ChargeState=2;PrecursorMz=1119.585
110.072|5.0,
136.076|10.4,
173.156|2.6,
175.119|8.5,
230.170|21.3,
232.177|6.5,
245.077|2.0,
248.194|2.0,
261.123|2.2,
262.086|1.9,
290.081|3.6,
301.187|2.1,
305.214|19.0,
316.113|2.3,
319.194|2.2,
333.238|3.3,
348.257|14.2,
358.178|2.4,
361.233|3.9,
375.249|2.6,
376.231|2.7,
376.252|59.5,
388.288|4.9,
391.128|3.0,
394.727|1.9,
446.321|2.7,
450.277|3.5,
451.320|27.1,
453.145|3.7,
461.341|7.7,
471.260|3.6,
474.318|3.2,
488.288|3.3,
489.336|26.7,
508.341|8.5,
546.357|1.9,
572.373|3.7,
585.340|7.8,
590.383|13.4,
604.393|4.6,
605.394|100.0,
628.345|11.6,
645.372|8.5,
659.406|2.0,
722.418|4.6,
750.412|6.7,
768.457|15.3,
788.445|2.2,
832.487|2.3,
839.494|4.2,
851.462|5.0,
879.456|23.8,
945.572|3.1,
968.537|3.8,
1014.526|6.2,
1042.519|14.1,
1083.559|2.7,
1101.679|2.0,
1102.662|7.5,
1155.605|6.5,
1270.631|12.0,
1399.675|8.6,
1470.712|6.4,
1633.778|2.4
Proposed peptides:
1. (+304.21)-AITC(+57.02)EYLDEAYPGK(+304.21) (prob. 0.99)
PTMs: a TMTpro tag on the N-terminus, carbamidomethylation on C4 and a TMTpro tag on K14; Backbone bonds with an ion: 13 of 13; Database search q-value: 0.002; Protein: Glutathione S-transferase omega-1 (GSTO1, P78417); Location: 87-100; Organism: Homo sapiens; Specificity: one end was not made by the enzyme
Fragment assignments: 136.076 Y immonium | 245.077 internal DE | 261.123 internal YP | 262.086 internal TC(+57.02) | 290.081 internal C(+57.02)E | 305.214 tag ion | 316.113 internal DEA | 348.257 a1 | 376.252 b1 | 391.128 internal TC(+57.02)E | 451.320 y1 | 453.145 internal C(+57.02)EY | 461.341 a2 | 489.336 b2 | 508.341 y2 | 572.373 b3-H2O | 590.383 b3 | 605.394 y3 | 722.418 a4 | 750.412 b4 | 768.457 y4 | 839.494 y5 | 851.462 a5 | 879.456 b5 | 968.537 y6 | 1014.526 a6 | 1042.519 b6 | 1083.559 y7 | 1155.605 b7 | 1270.631 b8 | 1399.675 b9 | 1470.712 b10 | 1633.778 b11

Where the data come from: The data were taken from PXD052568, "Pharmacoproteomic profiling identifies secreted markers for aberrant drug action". The sample originates from Homo sapiens. The study profiled the effects of 46 drugs and 8 tool compounds with different levels of liver-injury concern on the secretome of HepaRG hepatocyte-like cells, using TMT-based proteomics. Intracellular thermal proteome profiling was used to link dysregulated mechanisms to extracellular markers. The sample: strain: HepaRG. The peptides result from digestion with trypsin.